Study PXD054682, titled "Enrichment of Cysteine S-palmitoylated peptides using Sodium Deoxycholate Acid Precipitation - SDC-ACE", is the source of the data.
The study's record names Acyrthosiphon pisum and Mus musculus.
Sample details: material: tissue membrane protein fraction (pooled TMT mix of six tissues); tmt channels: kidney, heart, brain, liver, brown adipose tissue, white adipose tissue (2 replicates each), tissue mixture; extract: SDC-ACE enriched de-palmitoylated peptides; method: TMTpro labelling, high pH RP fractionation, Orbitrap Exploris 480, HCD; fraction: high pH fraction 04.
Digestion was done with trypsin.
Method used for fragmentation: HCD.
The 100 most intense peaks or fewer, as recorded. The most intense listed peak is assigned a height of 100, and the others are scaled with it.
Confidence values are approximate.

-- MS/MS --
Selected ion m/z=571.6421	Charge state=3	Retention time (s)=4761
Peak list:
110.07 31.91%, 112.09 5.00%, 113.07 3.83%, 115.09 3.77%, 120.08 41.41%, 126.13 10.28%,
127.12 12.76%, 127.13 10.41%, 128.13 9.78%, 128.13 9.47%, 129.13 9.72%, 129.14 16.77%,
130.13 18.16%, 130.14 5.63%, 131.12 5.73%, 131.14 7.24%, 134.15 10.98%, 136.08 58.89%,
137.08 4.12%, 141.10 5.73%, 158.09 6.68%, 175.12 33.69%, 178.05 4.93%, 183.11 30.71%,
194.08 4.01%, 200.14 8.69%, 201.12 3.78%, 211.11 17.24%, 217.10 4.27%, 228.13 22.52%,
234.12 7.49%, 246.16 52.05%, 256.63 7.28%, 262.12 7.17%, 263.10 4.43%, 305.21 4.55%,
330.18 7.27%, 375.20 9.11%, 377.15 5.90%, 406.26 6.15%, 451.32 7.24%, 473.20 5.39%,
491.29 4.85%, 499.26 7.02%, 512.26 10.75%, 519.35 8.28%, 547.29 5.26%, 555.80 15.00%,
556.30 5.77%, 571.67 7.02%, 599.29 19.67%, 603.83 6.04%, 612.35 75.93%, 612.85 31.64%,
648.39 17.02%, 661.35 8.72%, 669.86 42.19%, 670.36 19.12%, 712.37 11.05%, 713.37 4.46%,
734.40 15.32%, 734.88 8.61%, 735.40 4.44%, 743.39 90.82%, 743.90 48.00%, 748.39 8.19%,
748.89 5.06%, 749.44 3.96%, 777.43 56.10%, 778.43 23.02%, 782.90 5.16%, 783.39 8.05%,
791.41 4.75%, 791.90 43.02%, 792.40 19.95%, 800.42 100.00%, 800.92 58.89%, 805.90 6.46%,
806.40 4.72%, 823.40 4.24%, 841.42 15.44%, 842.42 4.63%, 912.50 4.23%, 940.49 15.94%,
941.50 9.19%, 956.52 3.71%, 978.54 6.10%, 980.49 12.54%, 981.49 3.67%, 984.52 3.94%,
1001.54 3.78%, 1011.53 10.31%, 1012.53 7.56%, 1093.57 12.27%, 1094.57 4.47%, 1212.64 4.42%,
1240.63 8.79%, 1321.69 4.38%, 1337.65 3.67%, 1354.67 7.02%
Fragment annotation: 800.42: y13++; 743.39: y12++; 612.35: y10++; 800.92: y13++ M+1; 246.16: y2+; 743.90: y12++ M+1; 791.90: y13-NH3++; 669.86: b11++; 120.08: imm. F; 175.12: y1+; 110.07: imm. H; 612.85: y10++ M+1; 183.11: int LS-H2O; 228.13: b2+; 792.40: y13-NH3++ M+1; 599.29: y5+; 670.36: b11++ M+1; 130.13: tag reporter; 211.11: b2-NH3+; 129.14: tag reporter; 841.42: y7+; 555.80: y9++; 127.12: tag reporter; 980.49: y8-NH3+; 1093.57: y9-NH3+; 712.37: y6+; 134.15: tag reporter; 512.26: y4+; 127.13: tag reporter; 126.13: tag reporter; 128.13: tag reporter; 129.13: tag reporter; 128.13: tag reporter; 375.20: b3+; 661.35: b11-NH3++; 200.14: a2+; 734.88: y12-NH3++; 234.12: int NF-CO; 256.63: y4++; 131.14: tag reporter; 262.12: int NF; 499.26: y8++; 158.09: y1-NH3+; 603.83: y10-NH3++; 377.15: int NFD; 556.30: y9++ M+1; 130.14: tag reporter; 473.20: b4-NH3+; 547.29: y9-NH3++; 112.09: imm. R-NH3; 791.41: y13-H2O++; 842.42: y7+ M+1; 1094.57: y9-NH3+ M+1; 713.37: y6+ M+1; 263.10: int FD; 1321.69: b11-NH3+; 823.40: y7-H2O+; 984.52: b8-NH3+; 1001.54: b8+; 201.12: int LS; 981.49: y8-NH3+ M+1
Peptide matches: {"LNFDLLRELSHEAR": "very high, 99%"}
Mods: none
Calculated mass: 1711.9006 Da
Mass error: +2.3 ppm
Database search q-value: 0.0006
Protein: Myosin-binding protein C, cardiac-type (Mybpc3, O70468)
Position in protein: 817-830
Organism: Mus musculus
Observed mass: 1711.904 Da
Order not fixed by the main ion series: none